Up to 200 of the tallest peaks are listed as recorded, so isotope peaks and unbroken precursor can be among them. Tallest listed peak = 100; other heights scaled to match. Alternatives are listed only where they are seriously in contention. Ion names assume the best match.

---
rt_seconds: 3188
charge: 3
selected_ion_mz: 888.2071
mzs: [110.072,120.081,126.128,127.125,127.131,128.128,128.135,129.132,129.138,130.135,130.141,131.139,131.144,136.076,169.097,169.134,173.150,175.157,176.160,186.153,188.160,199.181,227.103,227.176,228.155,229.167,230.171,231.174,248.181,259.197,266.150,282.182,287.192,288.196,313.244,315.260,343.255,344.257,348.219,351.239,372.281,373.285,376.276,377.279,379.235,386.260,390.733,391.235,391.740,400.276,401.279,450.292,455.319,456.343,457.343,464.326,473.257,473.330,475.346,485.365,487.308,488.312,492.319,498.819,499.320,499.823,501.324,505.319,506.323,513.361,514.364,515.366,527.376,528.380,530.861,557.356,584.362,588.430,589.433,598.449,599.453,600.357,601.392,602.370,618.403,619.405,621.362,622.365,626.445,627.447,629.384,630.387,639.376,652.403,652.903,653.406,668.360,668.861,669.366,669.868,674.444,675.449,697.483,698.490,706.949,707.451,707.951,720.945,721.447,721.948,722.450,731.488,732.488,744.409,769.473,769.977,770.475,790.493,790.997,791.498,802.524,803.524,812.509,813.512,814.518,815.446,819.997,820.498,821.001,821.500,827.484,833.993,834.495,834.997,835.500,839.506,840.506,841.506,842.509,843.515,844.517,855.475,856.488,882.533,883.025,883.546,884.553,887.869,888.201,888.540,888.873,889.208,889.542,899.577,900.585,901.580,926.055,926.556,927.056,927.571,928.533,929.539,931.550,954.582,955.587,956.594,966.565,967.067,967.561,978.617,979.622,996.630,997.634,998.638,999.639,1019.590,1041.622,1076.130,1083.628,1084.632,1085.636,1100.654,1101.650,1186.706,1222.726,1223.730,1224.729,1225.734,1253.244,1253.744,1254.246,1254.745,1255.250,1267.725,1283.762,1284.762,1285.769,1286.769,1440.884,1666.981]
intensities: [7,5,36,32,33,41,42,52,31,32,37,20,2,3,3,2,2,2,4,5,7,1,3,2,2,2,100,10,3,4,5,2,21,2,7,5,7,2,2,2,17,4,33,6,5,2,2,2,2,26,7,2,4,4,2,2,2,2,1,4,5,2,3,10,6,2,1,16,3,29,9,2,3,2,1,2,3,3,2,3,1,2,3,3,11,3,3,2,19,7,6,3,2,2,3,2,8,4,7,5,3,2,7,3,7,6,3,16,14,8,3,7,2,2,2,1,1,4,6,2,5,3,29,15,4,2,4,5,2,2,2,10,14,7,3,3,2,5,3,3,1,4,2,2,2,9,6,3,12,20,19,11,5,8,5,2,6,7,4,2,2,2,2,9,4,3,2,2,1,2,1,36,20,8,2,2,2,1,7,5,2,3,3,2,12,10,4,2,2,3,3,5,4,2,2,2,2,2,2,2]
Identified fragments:
- 376.276: y1 +K[TMT6plex]
- 505.319: y2 +E
- 618.403: y3 +L
- 731.488: y4 +L
- 802.524: y5 +A
- 899.577: y6 +P
- 450.292: y6++
- 996.630: y7 +P
- 498.819: y7++
- 1222.726: y9 +PE
- 790.493: y10++ +K[TMT6plex]
- 926.055: y13++ +AAE
- 287.192: b1 +[TMT6plex]-G
- 400.276: b2 +I
- 513.361: b3 +L
- 626.445: b4 +L
- 697.483: b5 +A
- 812.509: b6 +D
- 883.546: b7 +A
- 954.582: b8 +A
- 1083.628: b9 +E
- 1440.884: b10 +K[TMT6plex]
- 720.945: b10++
- 769.473: b11++ +P
- 1666.981: b12 +E
- 833.993: b12++
- 966.565: b15++ +PPA
- 487.308: y2-H2O
- 978.617: y7-H2O
- 259.197: a1
- 372.281: a2
- 485.365: a3
- 598.449: a4
- 888.201: p+++
- 169.097: int PA
- 199.181: int IL-CO
- 227.103: int PE
- 227.176: int IL
- 266.150: int PPA
- 282.182: int PAL
- 379.235: int PPAL
- 455.319: int K[TMT6plex]P
- 492.319: int PPALL
- 584.362: int EK[TMT6plex]P
- 621.362: int PPALLE
- 629.384: int AAEK[TMT6plex]
- 230.171: cleaved tag
- 126.128: reporter
- 127.125: reporter
- 127.131: reporter
- 128.128: reporter
- 128.135: reporter
- 129.132: reporter
- 129.138: reporter
- 130.135: reporter
- 130.141: reporter
- 131.139: reporter
- 131.144: reporter
- 231.174: cleaved tag M+1
- 288.196: b1 M+1
- 373.285: a2 M+1
- 377.279: y1 M+1
- 401.279: b2 M+1
- 488.312: y2-H2O M+1
- 499.320: y7++ M+1
- 499.823: y7++ M+2
- 506.323: y2 M+1
- 514.364: b3 M+1
- 515.366: b3 M+2
- 599.453: a4 M+1
- 619.405: y3 M+1
- 622.365: int PPALLE M+1
- 627.447: b4 M+1
- 630.387: int AAEK[TMT6plex] M+1
- 698.490: b5 M+1
- 721.447: b10++ M+1
- 721.948: b10++ M+2
- 722.450: b10++ M+3
- 732.488: y4 M+1
- 769.977: b11++ M+1
- 770.475: b11++ M+2
- 790.997: y10++ M+1
- 791.498: y10++ M+2
- 803.524: y5 M+1
- 813.512: b6 M+1
- 814.518: b6 M+2
- 834.495: b12++ M+1
- 834.997: b12++ M+2
- 835.500: b12++ M+3
- 884.553: b7 M+1
- 888.540: p+++ M+1
- 888.873: p+++ M+2
- 889.208: p+++ M+3
- 900.585: y6 M+1
- 926.556: y13++ M+1
- 927.056: y13++ M+2
- 955.587: b8 M+1
- 956.594: b8 M+2
- 967.067: b15++ M+1
- 967.561: b15++ M+2
- 979.622: y7-H2O M+1
- 997.634: y7 M+1
- 998.638: y7 M+2
- 999.639: y7 M+3
- 1084.632: b9 M+1
- 1085.636: b9 M+2
- 1223.730: y9 M+1
- 1224.729: y9 M+2
- 1225.734: y9 M+3
Best match: [TMT6plex]-GILLADAAEK[TMT6plex]PEPPALLEK[TMT6plex]
Reliability: 0.99
Elemental formula: C114[13C]12H211N24[15N]3O34; Mass error: +2.6 ppm; Bonds covered: 18 of 18; From protein: Cardiac-enriched FHL2-interacting protein (CEFIP, D3Z1D3); Organism: Mus musculus; Observed mass: 2661.599 Da

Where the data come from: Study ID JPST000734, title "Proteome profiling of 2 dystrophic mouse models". Sample species: Mus musculus. The sample: strain: C57BL/6 background; material: tibialis anterior muscle; health: mixed: healthy and Duchenne muscular dystrophy models; multiplexed genotypes: wild type, mdx, mdx52 (3 mice each); fraction: IEF fraction 49. Proteolytic enzyme: trypsin. Spectra were acquired by HCD fragmentation; the instrument was Q Exactive.